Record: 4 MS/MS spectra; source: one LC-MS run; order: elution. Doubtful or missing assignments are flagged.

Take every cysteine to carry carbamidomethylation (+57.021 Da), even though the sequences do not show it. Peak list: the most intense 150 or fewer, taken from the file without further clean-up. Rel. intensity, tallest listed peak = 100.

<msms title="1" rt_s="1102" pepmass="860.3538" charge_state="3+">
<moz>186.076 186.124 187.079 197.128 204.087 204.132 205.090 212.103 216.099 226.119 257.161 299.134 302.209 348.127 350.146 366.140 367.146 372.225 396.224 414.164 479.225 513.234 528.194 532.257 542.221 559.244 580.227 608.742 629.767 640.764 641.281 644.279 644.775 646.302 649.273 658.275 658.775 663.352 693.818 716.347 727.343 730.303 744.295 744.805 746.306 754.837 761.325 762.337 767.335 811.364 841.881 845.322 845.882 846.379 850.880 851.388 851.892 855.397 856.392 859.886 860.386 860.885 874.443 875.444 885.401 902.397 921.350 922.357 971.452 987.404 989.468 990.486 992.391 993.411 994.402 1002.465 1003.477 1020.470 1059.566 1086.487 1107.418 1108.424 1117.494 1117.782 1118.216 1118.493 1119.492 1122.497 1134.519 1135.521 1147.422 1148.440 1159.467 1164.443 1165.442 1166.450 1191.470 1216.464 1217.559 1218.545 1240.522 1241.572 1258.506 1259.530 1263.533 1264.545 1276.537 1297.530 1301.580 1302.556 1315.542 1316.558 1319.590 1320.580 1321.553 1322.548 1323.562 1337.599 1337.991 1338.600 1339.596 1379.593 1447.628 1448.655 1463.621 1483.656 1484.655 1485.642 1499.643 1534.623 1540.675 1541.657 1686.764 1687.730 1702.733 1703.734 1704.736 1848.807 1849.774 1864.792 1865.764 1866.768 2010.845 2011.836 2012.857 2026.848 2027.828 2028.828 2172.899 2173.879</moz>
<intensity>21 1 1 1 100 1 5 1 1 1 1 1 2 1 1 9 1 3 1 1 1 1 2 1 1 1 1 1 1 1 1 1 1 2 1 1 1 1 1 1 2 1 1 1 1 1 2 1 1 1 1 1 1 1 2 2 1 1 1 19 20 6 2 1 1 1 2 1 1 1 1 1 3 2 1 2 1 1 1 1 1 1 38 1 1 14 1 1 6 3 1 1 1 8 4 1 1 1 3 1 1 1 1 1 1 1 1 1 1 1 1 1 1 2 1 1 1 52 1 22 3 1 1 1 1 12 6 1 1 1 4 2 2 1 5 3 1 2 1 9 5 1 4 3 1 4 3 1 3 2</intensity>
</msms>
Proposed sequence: VPNSDQKDSDGDGVGDACDNCPQK as its M+1 isotope
Confidence in the match: fairly confident, 90%
Explained intensity: 8%
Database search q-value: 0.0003
Observed mass: 2578.040 Da (M+1 peak)
Residues whose order the peaks leave open: V1-P2, N3-D5, Q6-S9, D10-D12, P22-Q23
What each peak is:
197.13 b2
257.16 y2-H2O
372.23 y3
513.23 b5
532.26 y4
629.77 b12++
646.30 y5
649.27 b13-H2O++
658.28 b13++
658.78 b13++ 13C
744.30 y6-NH3
761.33 y6
921.35 y7
922.36 y7 13C
971.45 b9
992.39 y8
1107.42 y9
1108.42 y9 13C
1147.42 y10-NH3
1164.44 y10
1165.44 y10 13C
1166.45 y10 13C2
1191.47 y22++
1216.46 b23++
1297.53 b13-H2O
1315.54 b13

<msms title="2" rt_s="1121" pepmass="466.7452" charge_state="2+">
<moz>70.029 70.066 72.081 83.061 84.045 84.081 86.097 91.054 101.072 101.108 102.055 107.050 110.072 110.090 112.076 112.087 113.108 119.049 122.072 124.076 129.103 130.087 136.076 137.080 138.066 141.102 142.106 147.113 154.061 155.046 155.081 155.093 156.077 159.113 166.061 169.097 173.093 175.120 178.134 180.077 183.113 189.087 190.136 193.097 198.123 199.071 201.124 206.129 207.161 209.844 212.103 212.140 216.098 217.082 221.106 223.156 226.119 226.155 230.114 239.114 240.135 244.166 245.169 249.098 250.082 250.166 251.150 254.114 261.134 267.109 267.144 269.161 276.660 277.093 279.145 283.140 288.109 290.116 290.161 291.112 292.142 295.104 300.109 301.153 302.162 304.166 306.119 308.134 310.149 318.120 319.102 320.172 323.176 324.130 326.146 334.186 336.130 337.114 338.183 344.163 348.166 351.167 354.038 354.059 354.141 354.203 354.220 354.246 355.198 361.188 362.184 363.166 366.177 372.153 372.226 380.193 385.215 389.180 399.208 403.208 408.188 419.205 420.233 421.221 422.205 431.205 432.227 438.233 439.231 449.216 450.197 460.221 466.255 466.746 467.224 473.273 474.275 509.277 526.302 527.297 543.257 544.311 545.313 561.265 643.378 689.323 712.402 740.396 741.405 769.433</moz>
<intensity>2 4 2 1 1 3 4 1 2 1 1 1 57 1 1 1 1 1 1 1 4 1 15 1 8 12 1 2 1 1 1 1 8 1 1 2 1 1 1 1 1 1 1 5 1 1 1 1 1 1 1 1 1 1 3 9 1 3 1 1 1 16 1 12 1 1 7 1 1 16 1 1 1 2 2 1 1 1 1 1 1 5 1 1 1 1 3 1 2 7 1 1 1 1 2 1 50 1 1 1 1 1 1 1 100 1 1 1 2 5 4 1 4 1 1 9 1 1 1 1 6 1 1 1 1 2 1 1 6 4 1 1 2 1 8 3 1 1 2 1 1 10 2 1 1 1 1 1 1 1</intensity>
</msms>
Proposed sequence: GYS[-18.0106]VATQPK
Confidence in the match: doubtful, 35%
Observed mass: 931.476 Da
What each peak is:
70.07 immonium P
72.08 immonium V
84.05 immonium Q-NH3
84.08 immonium K-NH3
101.07 immonium Q
101.11 immonium K
129.10 y1-H2O
130.09 y1-NH3
136.08 immonium Y
137.08 immonium Y 13C
147.11 y1
193.10 a2
226.16 y2-H2O
244.17 y2
245.17 y2 13C
290.12 b3
355.20 y3-NH3
361.19 a4
372.23 y3
389.18 b4
432.23 a5
438.23 y8++
460.22 b5
466.75 parent++
473.27 y4
474.28 y4 13C
526.30 y5-H2O
543.26 b6-H2O
544.31 y5
545.31 y5 13C
561.27 b6
643.38 y6
689.32 b7
712.40 y7

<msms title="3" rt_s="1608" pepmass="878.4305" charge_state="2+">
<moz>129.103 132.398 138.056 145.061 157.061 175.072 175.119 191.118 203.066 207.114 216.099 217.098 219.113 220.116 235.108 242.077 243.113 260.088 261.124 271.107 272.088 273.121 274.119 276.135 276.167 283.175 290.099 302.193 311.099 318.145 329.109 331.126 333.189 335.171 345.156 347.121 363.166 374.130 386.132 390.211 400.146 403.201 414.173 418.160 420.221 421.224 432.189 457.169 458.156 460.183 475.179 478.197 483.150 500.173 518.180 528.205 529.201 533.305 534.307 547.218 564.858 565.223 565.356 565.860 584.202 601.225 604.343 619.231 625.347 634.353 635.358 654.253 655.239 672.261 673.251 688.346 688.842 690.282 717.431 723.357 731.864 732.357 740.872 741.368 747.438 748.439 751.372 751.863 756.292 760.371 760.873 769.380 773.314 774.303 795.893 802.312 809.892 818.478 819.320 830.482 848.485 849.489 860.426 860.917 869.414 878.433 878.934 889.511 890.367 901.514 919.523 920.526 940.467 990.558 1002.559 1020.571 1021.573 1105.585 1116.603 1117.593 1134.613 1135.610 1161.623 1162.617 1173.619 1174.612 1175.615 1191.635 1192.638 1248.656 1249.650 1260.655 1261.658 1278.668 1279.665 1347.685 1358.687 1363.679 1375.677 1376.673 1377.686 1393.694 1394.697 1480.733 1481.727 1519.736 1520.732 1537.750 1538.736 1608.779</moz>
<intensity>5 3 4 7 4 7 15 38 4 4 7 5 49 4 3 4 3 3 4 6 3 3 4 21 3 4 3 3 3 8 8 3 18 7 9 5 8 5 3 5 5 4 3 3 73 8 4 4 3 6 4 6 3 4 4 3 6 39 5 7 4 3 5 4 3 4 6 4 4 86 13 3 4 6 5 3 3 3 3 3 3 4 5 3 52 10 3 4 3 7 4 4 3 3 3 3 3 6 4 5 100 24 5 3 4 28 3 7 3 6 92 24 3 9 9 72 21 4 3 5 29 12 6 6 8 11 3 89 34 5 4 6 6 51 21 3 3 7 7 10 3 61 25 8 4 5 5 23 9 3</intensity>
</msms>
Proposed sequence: FAGSN[+0.9840]SGNTATLTISGTR
Confidence in the match: confident, 99%
Explained intensity: 83%
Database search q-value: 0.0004
Observed mass: 1754.846 Da
Residues whose order the peaks leave open: none
What each peak is:
145.06 internal-GS
175.07 internal-SN[+0.9840]-CO
175.12 y1
191.12 a2
203.07 internal-SN[+0.9840]
216.10 internal-NT
219.11 b2
220.12 b2 13C
242.08 internal-GSN[+0.9840]-H2O
260.09 internal-GSN[+0.9840]
272.09 internal-SN[+0.9840]S-H2O
273.12 internal-GNT
276.14 b3
276.17 y2
290.10 internal-SN[+0.9840]S
331.13 internal-AGSN[+0.9840]
333.19 y3
335.17 a4
345.16 b4-H2O
347.12 internal-GSN[+0.9840]S
363.17 b4
374.13 internal-N[+0.9840]SGN
420.22 y4
421.22 y4 13C
460.18 b5-H2O
478.20 b5
533.31 y5
534.31 y5 13C
547.22 b6-H2O
565.22 b6
634.35 y6
635.36 y6 13C
688.35 y14-H2O++
688.84 y14-H2O++ 13C
731.86 y15-H2O++
732.36 y15-NH3++
740.87 y15++
741.37 y15++ 13C
747.44 y7
748.44 y7 13C
760.37 y16-H2O++
760.87 y16-H2O++ 13C
769.38 y16++
795.89 y17-H2O++
819.32 b9-H2O
830.48 y8-H2O
848.49 y8
849.49 y8 13C
878.43 parent++
878.93 parent++ 13C
890.37 b10-H2O
901.51 y9-H2O
919.52 y9
920.53 y9 13C
1002.56 y10-H2O
1020.57 y10
1021.57 y10 13C
1116.60 y11-H2O
1117.59 y11-NH3
1134.61 y11
1135.61 y11 13C
1173.62 y12-H2O
1174.61 y12-NH3
1175.62 y12-NH3 13C
1191.64 y12
1192.64 y12 13C
1260.66 y13-H2O
1261.66 y13-H2O 13C
1278.67 y13
1279.67 y13 13C
1375.68 y14-H2O
1376.67 y14-NH3
1377.69 y14-NH3 13C
1393.69 y14
1394.70 y14 13C
1480.73 y15
1481.73 y15 13C
1519.74 y16-H2O
1520.73 y16-H2O 13C
1537.75 y16
1608.78 y17

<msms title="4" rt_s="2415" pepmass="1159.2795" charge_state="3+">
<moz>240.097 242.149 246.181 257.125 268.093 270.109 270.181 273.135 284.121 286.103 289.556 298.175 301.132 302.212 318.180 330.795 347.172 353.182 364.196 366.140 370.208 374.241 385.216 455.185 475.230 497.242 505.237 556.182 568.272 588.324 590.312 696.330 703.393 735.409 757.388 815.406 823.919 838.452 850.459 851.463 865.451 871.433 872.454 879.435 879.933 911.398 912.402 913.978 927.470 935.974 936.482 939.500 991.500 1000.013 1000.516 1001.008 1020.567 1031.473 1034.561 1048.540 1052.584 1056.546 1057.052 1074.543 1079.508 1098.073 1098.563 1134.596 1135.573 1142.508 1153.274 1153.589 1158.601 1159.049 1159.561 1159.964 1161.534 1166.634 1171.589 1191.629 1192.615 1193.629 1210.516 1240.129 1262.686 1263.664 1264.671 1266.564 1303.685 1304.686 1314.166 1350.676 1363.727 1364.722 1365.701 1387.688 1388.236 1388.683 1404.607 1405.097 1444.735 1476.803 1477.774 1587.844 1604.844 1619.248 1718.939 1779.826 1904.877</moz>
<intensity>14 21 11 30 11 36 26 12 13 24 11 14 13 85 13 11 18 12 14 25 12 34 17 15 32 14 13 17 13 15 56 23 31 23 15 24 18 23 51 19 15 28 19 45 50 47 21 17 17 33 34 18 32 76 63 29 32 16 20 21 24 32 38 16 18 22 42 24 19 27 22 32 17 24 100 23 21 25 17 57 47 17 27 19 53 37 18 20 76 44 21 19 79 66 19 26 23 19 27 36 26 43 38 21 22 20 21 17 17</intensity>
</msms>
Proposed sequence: AFQQLLHTLNHPDNQLQLTAGNGLFISENIK as its M+1 isotope
Confidence in the match: confident, 99%
Explained intensity: 53%
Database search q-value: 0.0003
Observed mass: 3474.817 Da (M+1 peak)
Residues whose order the peaks leave open: A1-Q3, P12-N14, G23-L24, S27-E28, N29-K31
What each peak is:
242.15 internal-QL
257.13 internal-QQ
318.18 internal-GLF
347.17 b3
370.21 internal-QQL
374.24 y3
455.19 internal-PDNQ
475.23 b4
568.27 internal-PDNQL
588.32 b5
590.31 y5
696.33 internal-PDNQLQ
703.39 y6
815.41 b14++
838.45 b7
850.46 y7
851.46 y7 13C
879.44 b15++
879.93 b15++ 13C
927.47 b16-NH3++
935.97 b16++
936.48 b16++ 13C
939.50 b8
991.50 b17-NH3++
1000.01 b17++
1000.52 b17++ 13C
1020.57 y9
1034.56 b9-H2O
1052.58 b9
1056.55 b18++
1057.05 b18++ 13C
1098.07 b19-H2O++
1098.56 b19-NH3++
1134.60 y10
1153.27 parent-NH3+++
1166.63 b10
1191.63 y11
1262.69 y12
1303.69 b11
1304.69 b11 13C
1363.73 y13
1364.72 y13 13C
1387.69 y25++
1476.80 y14
1477.77 b27-H2O++
1587.84 y15-NH3
1604.84 y15

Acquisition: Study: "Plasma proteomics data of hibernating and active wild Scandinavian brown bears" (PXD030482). Organism of origin: Ursus arctos arctos. EDTA plasma denatured with deoxycholate, reduced, alkylated, 50K MWCO filtration, permeate trypsin digested, StageTip desalted; nanoLC (C18, 60 min gradient) Q Exactive HF, data-dependent top-20 HCD, positive mode. Conditions of this sample: material: blood plasma (EDTA); extract: 50K MWCO filter permeate. Cleaved with trypsin. Acquisition: HCD on Q Exactive HF.